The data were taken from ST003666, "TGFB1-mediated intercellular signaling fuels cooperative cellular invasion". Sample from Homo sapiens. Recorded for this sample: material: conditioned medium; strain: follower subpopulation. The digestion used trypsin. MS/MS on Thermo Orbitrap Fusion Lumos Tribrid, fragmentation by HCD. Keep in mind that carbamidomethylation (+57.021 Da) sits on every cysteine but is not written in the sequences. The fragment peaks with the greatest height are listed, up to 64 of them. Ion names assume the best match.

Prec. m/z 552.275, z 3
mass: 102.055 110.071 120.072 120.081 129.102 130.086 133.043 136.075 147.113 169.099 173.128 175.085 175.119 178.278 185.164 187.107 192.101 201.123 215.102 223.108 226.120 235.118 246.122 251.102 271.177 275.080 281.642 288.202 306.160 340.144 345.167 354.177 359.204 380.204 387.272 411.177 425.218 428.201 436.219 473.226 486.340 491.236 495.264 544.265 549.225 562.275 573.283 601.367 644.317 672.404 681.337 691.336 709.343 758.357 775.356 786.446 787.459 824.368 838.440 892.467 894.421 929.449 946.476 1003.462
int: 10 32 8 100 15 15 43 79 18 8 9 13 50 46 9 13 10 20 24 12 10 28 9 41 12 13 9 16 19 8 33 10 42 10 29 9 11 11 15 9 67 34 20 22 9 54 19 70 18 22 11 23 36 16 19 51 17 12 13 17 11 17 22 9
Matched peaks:
mz,ion
120.081,imm F
601.367,y5+
486.340,y4+
562.275,b5+
786.446,y7+
175.119,y1+
133.043,imm C(cam)
709.343,b6+
491.236,b4+
345.167,b3-H2O+
110.071,imm H
387.272,y3+
235.118,b2+
215.102,int. DV
691.336,b6-H2O+
672.404,y6+
946.476,y8+
544.265,b5-H2O+
929.449,y8-NH3+
288.202,y2+
275.080,int. CN
187.107,int. DV-CO
271.177,y2-NH3+
354.177,int. PQQ
226.120,int. PQ
473.226,b4-H2O+
246.122,b4++
281.642,b5++
Rank 1: HPQQAFCNADVVIR (0.99)
Calculated mass: 1653.8046 Da
Intensity explained: 58%
Bond coverage: 11 of 13
Organism: Homo sapiens
Termini: one end was not made by the enzyme